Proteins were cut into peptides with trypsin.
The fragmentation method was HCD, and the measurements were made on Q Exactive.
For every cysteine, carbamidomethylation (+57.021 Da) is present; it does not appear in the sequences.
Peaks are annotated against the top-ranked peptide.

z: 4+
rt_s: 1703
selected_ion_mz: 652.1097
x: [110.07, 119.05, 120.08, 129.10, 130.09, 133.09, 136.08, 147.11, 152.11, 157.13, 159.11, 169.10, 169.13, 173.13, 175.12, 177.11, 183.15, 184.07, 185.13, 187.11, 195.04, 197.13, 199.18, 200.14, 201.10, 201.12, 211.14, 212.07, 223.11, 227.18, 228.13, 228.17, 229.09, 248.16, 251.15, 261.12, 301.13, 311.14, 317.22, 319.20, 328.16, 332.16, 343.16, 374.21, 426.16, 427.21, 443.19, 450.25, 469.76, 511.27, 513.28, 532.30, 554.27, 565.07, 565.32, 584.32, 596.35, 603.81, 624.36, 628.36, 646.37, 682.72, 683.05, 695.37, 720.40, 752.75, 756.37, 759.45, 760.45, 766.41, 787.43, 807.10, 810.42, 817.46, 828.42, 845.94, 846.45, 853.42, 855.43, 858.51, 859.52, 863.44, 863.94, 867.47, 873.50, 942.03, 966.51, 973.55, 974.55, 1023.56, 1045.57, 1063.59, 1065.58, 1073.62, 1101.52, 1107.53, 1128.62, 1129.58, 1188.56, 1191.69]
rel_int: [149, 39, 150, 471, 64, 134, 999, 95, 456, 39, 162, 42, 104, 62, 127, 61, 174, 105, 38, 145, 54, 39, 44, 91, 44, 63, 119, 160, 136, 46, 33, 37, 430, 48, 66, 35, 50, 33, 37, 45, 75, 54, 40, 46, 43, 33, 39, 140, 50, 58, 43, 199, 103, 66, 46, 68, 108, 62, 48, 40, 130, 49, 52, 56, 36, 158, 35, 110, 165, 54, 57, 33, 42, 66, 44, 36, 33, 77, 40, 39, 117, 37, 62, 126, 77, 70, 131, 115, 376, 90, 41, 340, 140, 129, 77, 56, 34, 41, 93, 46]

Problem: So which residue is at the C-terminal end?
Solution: Lysine, symbol K.

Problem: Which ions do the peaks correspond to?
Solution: y1 +K = 147.11; y2 +T = 248.16; y3 +A = 319.20; y5 +GH = 513.28; y6 +A = 584.32; y8 +SK[Crotonyl] = 867.47; y10 +PV = 1063.59; y10++ = 532.30; y11 +K = 1191.69; y11++ = 596.35; y14++ +NIV = 759.45; y16++ +ID = 873.50; y17++ +H = 942.03; y17+++ = 628.36; y18++ +Y = 1023.56; y19+++ +I = 720.40; y20++ +P = 1128.62; y20+++ = 752.75; y21+++ +Y = 807.10; b2 +VS = 187.11; y1-H2O = 129.10; y1-NH3 = 130.09; y10-H2O = 1045.57; b2-H2O = 169.10; b3-H2O = 332.16; a2 = 159.11; int IDN = 343.16; int YPI = 374.21; int PIYH = 511.27; imm(H) = 110.07; imm(Y) = 136.08

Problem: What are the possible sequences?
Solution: VSYPIYHIDNIVKPVSK[Crotonyl]AGHATK
Confidence: near certain
Not ruled out: none

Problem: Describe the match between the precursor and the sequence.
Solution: By calculation the m/z is 652.1089, which means an error of +1.3 ppm.

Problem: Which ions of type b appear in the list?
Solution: b2.

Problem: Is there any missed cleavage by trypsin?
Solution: None.